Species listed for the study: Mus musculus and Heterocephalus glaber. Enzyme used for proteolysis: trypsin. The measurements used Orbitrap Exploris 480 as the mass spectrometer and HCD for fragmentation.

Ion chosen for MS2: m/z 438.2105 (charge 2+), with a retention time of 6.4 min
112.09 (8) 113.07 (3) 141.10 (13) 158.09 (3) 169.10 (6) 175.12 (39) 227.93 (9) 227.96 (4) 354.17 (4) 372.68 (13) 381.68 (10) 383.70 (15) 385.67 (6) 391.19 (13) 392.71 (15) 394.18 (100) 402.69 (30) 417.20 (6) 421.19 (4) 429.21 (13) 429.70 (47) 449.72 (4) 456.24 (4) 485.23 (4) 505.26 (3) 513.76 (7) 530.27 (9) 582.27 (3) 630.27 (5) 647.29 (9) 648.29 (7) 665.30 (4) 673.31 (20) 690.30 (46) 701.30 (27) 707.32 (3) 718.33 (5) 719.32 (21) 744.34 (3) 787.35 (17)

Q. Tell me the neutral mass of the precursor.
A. Computed: 874.406 Da. Method: (m/z − 1.00728) × 2.

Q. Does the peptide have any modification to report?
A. Yes. Present: carbamidomethylation on C3.

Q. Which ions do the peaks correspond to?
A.
mz,ion
175.12,y1+
391.19,y3+
354.17,y5++
402.69,y6++
169.10,b2+
485.23,b4+
701.30,b6+
158.09,y1-NH3+
530.27,y4-NH3+
690.30,y5-NH3+
787.35,y6-NH3+
394.18,y6-NH3++
141.10,a2+
673.31,a6+
429.21,precursor-H2O++
429.70,precursor-NH3++
630.27,PC[Carbamidomethyl]RSE internal
112.09,imm. R-NH3

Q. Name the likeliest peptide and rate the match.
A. APC[Carbamidomethyl]RSER 95%